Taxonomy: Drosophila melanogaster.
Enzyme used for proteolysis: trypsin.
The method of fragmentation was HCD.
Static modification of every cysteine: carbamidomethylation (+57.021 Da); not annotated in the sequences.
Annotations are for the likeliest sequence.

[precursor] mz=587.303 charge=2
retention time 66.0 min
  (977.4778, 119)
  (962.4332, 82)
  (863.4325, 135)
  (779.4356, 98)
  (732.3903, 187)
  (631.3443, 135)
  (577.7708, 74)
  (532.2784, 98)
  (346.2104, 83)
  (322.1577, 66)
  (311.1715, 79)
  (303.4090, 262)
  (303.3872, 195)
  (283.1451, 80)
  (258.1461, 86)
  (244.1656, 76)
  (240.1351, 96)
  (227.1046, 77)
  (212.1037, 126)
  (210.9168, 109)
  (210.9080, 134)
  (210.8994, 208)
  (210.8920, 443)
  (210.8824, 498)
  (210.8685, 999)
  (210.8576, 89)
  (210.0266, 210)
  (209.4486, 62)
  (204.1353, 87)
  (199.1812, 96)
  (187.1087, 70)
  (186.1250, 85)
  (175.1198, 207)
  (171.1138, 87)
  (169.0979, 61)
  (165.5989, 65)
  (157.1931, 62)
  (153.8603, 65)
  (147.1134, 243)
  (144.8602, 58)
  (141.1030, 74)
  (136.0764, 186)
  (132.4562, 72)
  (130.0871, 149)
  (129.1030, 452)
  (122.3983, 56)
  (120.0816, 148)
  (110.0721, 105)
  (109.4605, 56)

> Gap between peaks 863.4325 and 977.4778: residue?
gap=114.0453; residue=asparagine (N); residue mass=114.0429

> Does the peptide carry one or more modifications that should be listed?
Modifications to report: none.

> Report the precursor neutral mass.
The neutral mass is 1172.591 Da, from (m/z − 1.00728) × 2.

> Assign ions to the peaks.
147.1134 is y1 | 346.2104 is y3 | 532.2784 is y5 | 631.3443 is y6 | 732.3903 is y7 | 863.4325 is y8 | 977.4778 is y9 | 311.1715 is b3 | 129.1030 is y1-H2O | 130.0871 is y1-NH3 | 258.1461 is y2-NH3

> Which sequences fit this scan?
#1 VPNMTVADAQK, 99%

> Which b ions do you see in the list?
b3.

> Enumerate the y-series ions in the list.
y1, y3, y5, y6, y7, y8 and y9.

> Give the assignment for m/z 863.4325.
Ion y8 is the peak at m/z 863.4325: the last 8 residues (MTVADAQK), charge 1+.

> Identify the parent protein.
Succinate-semialdehyde dehydrogenase (Ssadh, Q9VBP6), residues 61 to 71.